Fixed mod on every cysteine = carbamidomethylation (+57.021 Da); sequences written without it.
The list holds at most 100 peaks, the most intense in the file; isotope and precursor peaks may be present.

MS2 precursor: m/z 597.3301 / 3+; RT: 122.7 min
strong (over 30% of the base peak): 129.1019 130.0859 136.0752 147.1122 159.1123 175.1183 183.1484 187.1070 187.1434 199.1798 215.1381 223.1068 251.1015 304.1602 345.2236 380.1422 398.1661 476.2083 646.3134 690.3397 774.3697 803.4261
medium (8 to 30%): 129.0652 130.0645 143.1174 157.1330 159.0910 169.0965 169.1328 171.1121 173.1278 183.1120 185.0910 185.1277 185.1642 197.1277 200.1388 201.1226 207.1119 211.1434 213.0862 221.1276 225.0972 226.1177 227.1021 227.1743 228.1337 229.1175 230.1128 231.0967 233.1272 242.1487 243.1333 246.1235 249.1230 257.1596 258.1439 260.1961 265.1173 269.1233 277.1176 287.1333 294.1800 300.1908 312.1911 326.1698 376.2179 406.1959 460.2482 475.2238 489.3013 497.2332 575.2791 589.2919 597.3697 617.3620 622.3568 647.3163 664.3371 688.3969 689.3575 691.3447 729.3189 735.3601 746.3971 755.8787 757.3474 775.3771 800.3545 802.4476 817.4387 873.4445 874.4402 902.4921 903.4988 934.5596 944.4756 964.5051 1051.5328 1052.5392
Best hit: SVIPLTQSFEAQLTQK, probability 0.99
Modifications: none | Formula: C80H132N20O26 | Monoisotopic mass: 1788.9622 Da | Precursor error: +3.5 ppm | Share of listed intensity explained: 23% | Bond coverage: 10 of 15
Matched peaks:
- y1-H2O, 129.1019
- y1-NH3, 130.0859
- y1, 147.1122
- a2, 159.1123
- b2-H2O, 169.0965
- b2, 187.1070
- y2-H2O, 257.1596
- y2-NH3, 258.1439
- b3, 300.1908
- y3, 376.2179
- y4, 489.3013
- y5, 617.3620
- y6, 688.3969
- y7, 817.4387
- y8, 964.5051
- y9, 1051.5328
- y9 isotope, 1052.5392

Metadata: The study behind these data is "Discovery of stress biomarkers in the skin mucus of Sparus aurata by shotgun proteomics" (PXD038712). The biological material was derived from Sparus aurata. Recorded for this sample: material: skin mucus; treatment: hypoxia. Proteolysis was carried out with trypsin. Instrument used: Q Exactive.